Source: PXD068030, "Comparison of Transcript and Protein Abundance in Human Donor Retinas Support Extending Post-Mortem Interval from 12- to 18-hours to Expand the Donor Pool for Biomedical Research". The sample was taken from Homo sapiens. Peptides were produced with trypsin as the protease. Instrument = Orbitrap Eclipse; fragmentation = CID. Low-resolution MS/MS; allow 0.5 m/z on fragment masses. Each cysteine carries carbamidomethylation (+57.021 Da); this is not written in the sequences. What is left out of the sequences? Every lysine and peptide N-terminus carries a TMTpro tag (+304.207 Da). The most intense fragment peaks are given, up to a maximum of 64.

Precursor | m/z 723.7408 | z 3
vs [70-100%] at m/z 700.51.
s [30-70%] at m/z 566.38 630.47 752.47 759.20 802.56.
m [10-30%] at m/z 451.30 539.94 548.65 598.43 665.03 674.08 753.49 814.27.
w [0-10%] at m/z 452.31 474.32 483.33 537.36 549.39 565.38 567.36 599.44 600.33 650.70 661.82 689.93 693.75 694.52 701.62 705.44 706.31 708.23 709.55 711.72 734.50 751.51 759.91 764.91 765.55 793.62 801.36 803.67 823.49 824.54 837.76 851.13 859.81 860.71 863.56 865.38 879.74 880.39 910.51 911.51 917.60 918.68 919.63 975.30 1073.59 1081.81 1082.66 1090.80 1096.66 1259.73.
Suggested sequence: LYITTSLYSAWDK
Assignment confidence: very high
Other contenders: none
Modified residues: only the fixed ones
Precursor error: -0.4 ppm
Intensity explained: 66%
Bonds covered: 7 of 12
Protein match: Methanethiol oxidase (SELENBP1, Q13228)
Position in protein: 399-411
Protein's organism: Homo sapiens
Observed mass: 2168.201 Da
Residues the ladder does not order: L1-I3, T4-L7
Assigned peaks: 451.30 is y1 | 452.31 is y1 iso1 | 537.36 is y6²⁺ | 539.94 is b7-H2O²⁺ | 548.65 is b7²⁺ | 566.38 is y2 | 567.36 is y2 iso1 | 630.47 is b8²⁺ | 665.03 is b9-H2O²⁺ | 674.08 is b9²⁺ | 694.52 is b3 | 700.51 is b10-H2O²⁺ | 709.55 is b10²⁺ | 734.50 is y3-H2O | 752.47 is y3 | 753.49 is y3 iso1 | 802.56 is b11²⁺ | 823.49 is y4 | 824.54 is y4 iso1 | 910.51 is y5 | 911.51 is y5 iso1 | 1073.59 is y6 | 1096.66 is b7 | 1259.73 is b8